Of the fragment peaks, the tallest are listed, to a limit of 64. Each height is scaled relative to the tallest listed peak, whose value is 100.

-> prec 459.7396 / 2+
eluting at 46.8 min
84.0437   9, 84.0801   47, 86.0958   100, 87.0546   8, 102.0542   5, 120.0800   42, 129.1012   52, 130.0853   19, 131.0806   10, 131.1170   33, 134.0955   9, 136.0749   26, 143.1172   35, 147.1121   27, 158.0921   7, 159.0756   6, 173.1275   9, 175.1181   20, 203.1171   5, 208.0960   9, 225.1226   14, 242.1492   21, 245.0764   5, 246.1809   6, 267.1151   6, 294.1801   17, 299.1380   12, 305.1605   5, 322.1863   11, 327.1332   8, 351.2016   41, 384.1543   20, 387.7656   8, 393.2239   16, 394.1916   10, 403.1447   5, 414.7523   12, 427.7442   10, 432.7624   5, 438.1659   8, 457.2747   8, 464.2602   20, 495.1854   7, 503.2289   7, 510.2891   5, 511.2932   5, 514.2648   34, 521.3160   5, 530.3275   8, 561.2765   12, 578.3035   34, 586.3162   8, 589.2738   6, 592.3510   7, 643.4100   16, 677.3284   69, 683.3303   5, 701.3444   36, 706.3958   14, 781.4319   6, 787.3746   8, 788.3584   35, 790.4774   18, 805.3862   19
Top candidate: LQYYGFK, probability 0.99
Modified residues: none; Monoisotopic mass: 917.4647 Da; Precursor mass error: -0.1 ppm; Cleavages seen: 6 of 6; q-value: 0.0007; From protein: Preprotein translocase subunit scy2 (KIW84_032227, A0A9D5AWC1); Species: Pisum sativum; Measured neutral mass: 917.465 Da; Stretches of unproven order: none
Peak annotations:
Imm-Q-17	84.0437
Imm-K-17	84.0801
Imm-L/I	86.0958
Imm-F	120.0800
y1-18	129.1012
y1-17	130.0853
Imm-Y	136.0749
y1	147.1121
b2-17	225.1226
b2	242.1492
y2	294.1801
internal YY-28	299.1380
internal YY	327.1332
y3	351.2016
internal YYG	384.1543
y4	514.2648
y5	677.3284
y6-17	788.3584
y6	805.3862

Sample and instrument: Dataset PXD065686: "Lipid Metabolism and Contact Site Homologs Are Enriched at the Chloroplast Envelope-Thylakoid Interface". Sample organism: Lathyrus oleraceus. Proteins were subjected to digestion with trypsin. Analysis was carried out on Orbitrap Eclipse.